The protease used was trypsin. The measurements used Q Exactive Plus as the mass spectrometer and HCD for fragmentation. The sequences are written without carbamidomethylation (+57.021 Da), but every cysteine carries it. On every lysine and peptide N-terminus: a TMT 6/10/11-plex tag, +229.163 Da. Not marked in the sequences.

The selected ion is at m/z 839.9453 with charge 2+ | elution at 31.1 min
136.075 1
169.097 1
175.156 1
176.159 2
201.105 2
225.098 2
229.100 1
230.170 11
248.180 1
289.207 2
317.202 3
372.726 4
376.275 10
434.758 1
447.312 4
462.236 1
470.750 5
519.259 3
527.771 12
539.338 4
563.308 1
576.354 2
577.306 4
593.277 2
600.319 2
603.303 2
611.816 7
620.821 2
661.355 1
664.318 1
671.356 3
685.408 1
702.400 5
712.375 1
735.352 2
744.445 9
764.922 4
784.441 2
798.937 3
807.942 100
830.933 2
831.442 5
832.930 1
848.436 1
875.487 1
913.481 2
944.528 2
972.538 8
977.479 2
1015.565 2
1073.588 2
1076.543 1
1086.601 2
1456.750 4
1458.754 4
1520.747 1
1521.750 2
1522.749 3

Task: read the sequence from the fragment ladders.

The uncharged mass of the precursor at m/z 839.9453 (2+) is 1677.876 Da.

The y series goes from the C-terminus, and its starting value is water plus a proton (19.018):
y1 376.275: +357.257 = K(+229.16)
y2 539.338: +163.063 = Y
y3 702.400: +163.062 = Y
y4 831.442: +129.042 = E
y5 944.528: +113.086 = L/I
y6 1015.565: +71.037 = A
y7 1086.601: +71.036 = A
MH+ minus the last y ion: 592.28 = a gap of unknown composition

Start at 1.007 (a proton) and follow the b series from the N-terminus:
b1 317.202: +316.195 = S with the terminal +229.16
b3 593.277: +276.075 = possibly E + M(+15.99) (order not shown)
b4 664.318: +71.041 = A
b5 735.352: +71.034 = A
b6 848.436: +113.084 = L/I
b7 977.479: +129.043 = E
What is left from the last b ion to MH+ less water: 683.39 = a gap of unknown composition

Together the steps give S{276.075}AALEYYK, with each open stretch written as its mass. Leu and Ile weigh the same, so both are written L.

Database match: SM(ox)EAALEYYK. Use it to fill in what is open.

Gap 276.075 -> M(ox)E (276.078)
The peptide's calculated mass is 1677.869 Da.

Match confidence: 99%
Fragment ions:
136.08	immonium Y
230.17	tag ion
289.21	a1
317.20	b1
376.28	y1
539.34	y2
593.28	b3
600.32	b4-CH4SO
664.32	b4
671.36	b5-CH4SO
702.40	y3
735.35	b5
784.44	b6-CH4SO
807.94	prec-CH4SO^2+
830.93	prec-H2O^2+
831.44	y4
848.44	b6
913.48	b7-CH4SO
944.53	y5
977.48	b7
1015.57	y6
1076.54	b8-CH4SO
1086.60	y7